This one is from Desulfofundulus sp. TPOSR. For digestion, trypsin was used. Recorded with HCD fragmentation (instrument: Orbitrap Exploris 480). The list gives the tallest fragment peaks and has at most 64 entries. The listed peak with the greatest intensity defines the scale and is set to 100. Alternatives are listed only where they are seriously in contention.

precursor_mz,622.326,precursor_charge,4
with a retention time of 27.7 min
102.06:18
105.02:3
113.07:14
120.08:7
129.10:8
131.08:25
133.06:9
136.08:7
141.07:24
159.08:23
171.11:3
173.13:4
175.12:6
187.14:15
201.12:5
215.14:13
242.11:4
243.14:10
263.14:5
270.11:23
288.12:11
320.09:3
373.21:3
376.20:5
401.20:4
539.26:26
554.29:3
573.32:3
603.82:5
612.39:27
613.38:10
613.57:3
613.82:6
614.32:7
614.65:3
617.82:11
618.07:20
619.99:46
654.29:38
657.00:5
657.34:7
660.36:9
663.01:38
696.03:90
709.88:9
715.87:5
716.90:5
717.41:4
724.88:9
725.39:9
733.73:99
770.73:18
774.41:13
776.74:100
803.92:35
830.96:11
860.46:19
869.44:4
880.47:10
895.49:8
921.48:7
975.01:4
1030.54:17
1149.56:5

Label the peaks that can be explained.
776.74 y20+++, 733.73 y19+++, 696.03 y18+++, 619.99 y16+++, 654.29 y5, 663.01 y17+++, 803.92 b15++, 539.26 y4, 131.08 a2, 141.07 b2-H2O, 270.11 b3-H2O, 159.08 b2, 618.07 p-NH3++++, 860.46 b16++, 102.06 immonium E, 215.14 int EL-CO, 774.41 y13++, 617.82 p-H2O++++, 288.12 b3, 880.47 y7, 243.14 int EL, 709.88 y12++, 660.36 b12-H2O++, 921.48 b9-H2O, 136.08 immonium Y, 175.12 y1, 1149.56 y10, 376.20 y3, 401.20 b4, 373.21 a4

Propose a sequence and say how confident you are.
GTELVEPGRELRPGDIIDYNSR (very high, 99%)

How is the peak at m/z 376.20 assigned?
Peak m/z 376.20 -> y3: the last 3 residues (NSR), charge 1+.